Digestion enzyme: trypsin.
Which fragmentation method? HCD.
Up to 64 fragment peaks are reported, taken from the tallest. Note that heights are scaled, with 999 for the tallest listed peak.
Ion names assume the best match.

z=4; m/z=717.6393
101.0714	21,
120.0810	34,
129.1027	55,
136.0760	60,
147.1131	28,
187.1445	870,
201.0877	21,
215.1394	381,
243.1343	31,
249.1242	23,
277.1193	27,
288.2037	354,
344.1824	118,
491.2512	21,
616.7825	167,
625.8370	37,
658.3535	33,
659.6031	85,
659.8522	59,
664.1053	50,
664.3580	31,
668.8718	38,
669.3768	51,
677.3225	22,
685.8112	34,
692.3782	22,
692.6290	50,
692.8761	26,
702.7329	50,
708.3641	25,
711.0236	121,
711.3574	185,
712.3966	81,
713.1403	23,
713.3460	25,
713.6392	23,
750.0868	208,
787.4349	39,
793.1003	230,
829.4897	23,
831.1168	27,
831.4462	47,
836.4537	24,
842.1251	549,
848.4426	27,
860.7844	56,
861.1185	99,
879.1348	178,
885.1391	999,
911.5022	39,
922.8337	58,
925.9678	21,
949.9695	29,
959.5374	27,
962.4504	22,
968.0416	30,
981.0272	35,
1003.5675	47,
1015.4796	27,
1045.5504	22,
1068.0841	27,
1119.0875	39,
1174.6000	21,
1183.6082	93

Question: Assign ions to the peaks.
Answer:
  288.2037 y2 +IR
  829.4897 y7
  668.8718 y11++
  911.5022 y15++
  968.0416 y16++ +L
  1003.5675 y17++ +A
  669.3768 y17+++
  1068.0841 y18++ +E
  712.3966 y18+++
  750.0868 y19+++ +L
  793.1003 y20+++ +E
  842.1251 y21+++ +F
  885.1391 y22+++ +E
  664.1053 y22++++
  922.8337 y23+++ +L
  692.3782 y23++++
  215.1394 b2 +TL
  344.1824 b3 +E
  491.2512 b4 +F
  860.7844 b22+++
  959.5374 y16-NH3++
  187.1445 a2
  713.1403 parent-H2O++++
  201.0877 internal-EA
  243.1343 internal-LE
  249.1242 internal-EF-CO
  277.1193 internal-EF
  101.0714 Imm-Q
  120.0810 Imm-F
  664.3580 y22++++ isotope
  692.6290 y23++++ isotope
  692.8761 y23++++ 2nd isotope
  861.1185 b22+++ isotope

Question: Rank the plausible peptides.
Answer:
1. TLEFELEALNDKKHQLEGKLQDIR (99%)